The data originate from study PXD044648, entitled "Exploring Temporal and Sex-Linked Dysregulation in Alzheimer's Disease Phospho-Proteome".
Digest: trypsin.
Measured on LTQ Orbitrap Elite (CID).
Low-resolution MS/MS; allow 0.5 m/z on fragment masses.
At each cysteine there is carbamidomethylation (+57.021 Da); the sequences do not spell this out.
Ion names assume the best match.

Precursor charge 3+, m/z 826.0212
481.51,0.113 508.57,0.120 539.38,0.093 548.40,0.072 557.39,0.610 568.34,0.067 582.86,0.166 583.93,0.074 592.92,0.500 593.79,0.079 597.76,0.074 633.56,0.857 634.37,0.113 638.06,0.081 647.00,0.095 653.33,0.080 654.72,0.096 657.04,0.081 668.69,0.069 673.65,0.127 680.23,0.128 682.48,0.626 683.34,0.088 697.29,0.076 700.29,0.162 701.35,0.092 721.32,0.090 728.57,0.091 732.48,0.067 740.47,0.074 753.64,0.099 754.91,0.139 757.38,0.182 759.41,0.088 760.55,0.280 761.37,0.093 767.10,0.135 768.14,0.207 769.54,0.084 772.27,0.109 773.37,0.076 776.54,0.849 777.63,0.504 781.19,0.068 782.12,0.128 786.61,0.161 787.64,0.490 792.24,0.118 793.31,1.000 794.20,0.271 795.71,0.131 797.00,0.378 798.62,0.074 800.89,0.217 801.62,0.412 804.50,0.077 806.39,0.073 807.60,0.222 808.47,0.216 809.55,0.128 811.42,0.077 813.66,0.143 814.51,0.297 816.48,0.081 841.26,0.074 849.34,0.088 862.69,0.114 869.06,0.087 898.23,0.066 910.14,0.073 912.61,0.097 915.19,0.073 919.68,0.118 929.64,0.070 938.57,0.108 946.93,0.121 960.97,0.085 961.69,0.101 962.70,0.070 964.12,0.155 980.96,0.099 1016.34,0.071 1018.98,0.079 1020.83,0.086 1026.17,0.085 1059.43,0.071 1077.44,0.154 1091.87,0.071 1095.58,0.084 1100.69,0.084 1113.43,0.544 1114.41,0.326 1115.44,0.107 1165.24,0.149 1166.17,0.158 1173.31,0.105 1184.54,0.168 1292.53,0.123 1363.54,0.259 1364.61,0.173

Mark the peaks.
mz,ion
653.33,y5
768.14,y6 +D
915.19,y7 +M(ox)
1016.34,y8 +T
1113.43,y9 +P
557.39,y9^2+
1184.54,y10 +A
592.92,y10^2+
657.04,y11^2+ +Q
700.29,y12^2+ +S
814.51,y14^2+ +DL
849.34,b6
1077.44,b8 +DL
539.38,b8^2+
582.86,b9^2+ +S
1292.53,b10 +Q
647.00,b10^2+
1363.54,b11 +A
682.48,b11^2+
781.19,b13^2+ +PT
912.61,b15^2+ +M(ox)D
898.23,y7-NH3
1059.43,b8-H2O
597.76,b10-H3PO4^2+
633.56,b11-H3PO4^2+
732.48,b13-H3PO4^2+
946.93,b16-H3PO4^2+
1091.87,b18-H2O^2+
793.31,precursor-H3PO4^3+
1114.41,y9 M+1
1364.61,b11 M+1

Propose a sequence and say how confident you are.
RLS(ph)PWEDLSQAPTM(ox)DS(ph)PLEK, 99%

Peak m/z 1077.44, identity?
The peak at m/z 1077.44 is assigned to b8, which represents the first 8 residues (RLSPWEDL), charge 1+.